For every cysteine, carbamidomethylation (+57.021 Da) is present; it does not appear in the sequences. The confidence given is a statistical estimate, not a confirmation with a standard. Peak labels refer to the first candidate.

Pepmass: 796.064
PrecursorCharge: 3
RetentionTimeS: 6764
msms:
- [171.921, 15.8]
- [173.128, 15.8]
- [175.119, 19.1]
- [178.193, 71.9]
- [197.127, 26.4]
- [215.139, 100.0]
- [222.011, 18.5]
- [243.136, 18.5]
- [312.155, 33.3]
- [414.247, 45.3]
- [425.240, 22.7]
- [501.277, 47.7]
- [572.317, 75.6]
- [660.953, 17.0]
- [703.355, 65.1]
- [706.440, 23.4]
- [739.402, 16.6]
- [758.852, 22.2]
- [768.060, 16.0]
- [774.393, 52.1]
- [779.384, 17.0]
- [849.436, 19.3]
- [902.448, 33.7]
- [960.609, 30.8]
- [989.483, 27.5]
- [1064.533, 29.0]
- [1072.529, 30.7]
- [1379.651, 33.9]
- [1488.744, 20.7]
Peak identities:
y1	175.119
a2	215.139
b2	243.136
b3-H2O	312.155
y4	414.247
b4-H2O	425.240
y5	501.277
y6	572.317
y7	703.355
b7-H2O	739.402
y14 2+	758.852
y8	774.393
y9	902.448
y10	989.483
y20 2+	1072.529
y13	1379.651
Ranking:
- EISLLNSIHENFSQAMASPAAR (high)
Calculated monoisotopic mass: 2385.1747 Da
Share of listed intensity explained: 67%
Bonds covered: 11 of 21
Protein: Coiled-coil domain-containing protein 93 (CCDC93, Q567U6)
Position in protein: 535-556
Organism: Homo sapiens
Measured neutral mass: 2385.170 Da
Order not fixed by the main ion series: E1-I2, S3-I8, E10-F12, P19-A21

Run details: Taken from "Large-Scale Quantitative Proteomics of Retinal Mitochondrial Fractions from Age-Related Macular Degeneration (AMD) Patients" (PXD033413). Sample origin: Homo sapiens. The proteins underwent trypsin digestion. The peptides were measured on Orbitrap Fusion Lumos.